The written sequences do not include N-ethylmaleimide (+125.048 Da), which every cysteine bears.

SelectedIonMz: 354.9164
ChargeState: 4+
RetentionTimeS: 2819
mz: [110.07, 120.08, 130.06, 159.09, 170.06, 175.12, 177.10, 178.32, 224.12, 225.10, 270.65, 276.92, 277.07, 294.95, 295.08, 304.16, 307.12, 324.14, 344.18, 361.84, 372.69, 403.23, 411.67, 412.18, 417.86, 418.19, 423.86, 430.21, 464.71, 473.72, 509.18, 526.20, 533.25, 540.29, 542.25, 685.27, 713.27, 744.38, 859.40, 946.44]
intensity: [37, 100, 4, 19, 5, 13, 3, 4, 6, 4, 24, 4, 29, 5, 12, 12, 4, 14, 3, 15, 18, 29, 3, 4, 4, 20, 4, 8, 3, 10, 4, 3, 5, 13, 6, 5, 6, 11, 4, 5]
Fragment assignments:
m/z 175.12: y1 +R
m/z 304.16: y2 +E
m/z 403.23: y3 +V
m/z 540.29: y4 +H
m/z 270.65: y4++
m/z 344.18: y5++ +F
m/z 744.38: y6 +G
m/z 372.69: y6++
m/z 859.40: y7 +N[Deamidated]
m/z 430.21: y7++
m/z 946.44: y8 +S
m/z 473.72: y8++
m/z 542.25: y9++ +H
m/z 361.84: y9+++
m/z 423.86: y10+++ +W
m/z 464.71: y8-H2O++
m/z 533.25: y9-H2O++
m/z 713.27: b6-NH3
m/z 225.10: HS internal
m/z 324.14: WH internal
m/z 526.20: WHSN[Deamidated] internal
m/z 110.07: immonium H
m/z 120.08: immonium F
m/z 159.09: immonium W
Possible sequences:
#1 FWHSN[Deamidated]GFHVER (0.99)
Modifications: deamidation on N5
Elemental formula: C66H85N19O17
Calculated monoisotopic mass: 1415.6371 Da
Matched intensity: 76%
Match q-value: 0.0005
Precursor neutral mass: 1415.636 Da
Order not fixed by the main ion series: none

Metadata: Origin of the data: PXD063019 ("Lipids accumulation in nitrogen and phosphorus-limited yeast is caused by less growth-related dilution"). Organisms in this study: Yarrowia lipolytica and Rhodotorula toruloides. The sample: strain: IFO0880; material: cells; method: label-free data-dependent acquisition, Orbitrap Fusion Lumos. Proteolysis was carried out with trypsin. MS/MS fragmentation: HCD.